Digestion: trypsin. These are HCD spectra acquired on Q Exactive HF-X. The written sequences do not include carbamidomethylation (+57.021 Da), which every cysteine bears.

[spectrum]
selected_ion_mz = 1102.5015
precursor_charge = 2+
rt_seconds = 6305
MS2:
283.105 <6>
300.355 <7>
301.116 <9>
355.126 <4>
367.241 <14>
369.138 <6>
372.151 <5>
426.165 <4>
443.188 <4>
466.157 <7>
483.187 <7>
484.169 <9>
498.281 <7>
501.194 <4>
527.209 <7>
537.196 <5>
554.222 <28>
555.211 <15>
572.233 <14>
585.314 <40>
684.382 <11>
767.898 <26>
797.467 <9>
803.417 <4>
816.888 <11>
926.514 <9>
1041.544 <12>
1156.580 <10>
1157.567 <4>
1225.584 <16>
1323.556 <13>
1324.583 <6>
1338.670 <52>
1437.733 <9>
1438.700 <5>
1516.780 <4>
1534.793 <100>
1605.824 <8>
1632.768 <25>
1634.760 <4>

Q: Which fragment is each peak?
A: GEN-H2O internal 283.105, GEN internal 301.116, y3 367.241, b4-H2O 369.138, AGEN internal 372.151, b5-H2O 483.187, b5-NH3 484.169, y4 498.281, b5 501.194, b6-H2O 554.222, b6-NH3 555.211, b6 572.233, y5 585.314, y6 684.382, y14-H3PO4^2 767.898, y7 797.467, y15-H3PO4^2 803.417, y14^2 816.888, y8 926.514, y9 1041.544, y11-H3PO4 1225.584, y11 1323.556, y12-H3PO4 1338.670, y13-H3PO4 1437.733, y14-H3PO4 1534.793, y15-H3PO4 1605.824, y14 1632.768

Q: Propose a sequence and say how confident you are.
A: EAGENAPVLS(+79.97)DDELVSMSVR(+6.02)
Reliability: near certain

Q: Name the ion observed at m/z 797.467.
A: m/z 797.467 is due to y7, that is, the last 7 residues (LVSMSVR), charge 1+.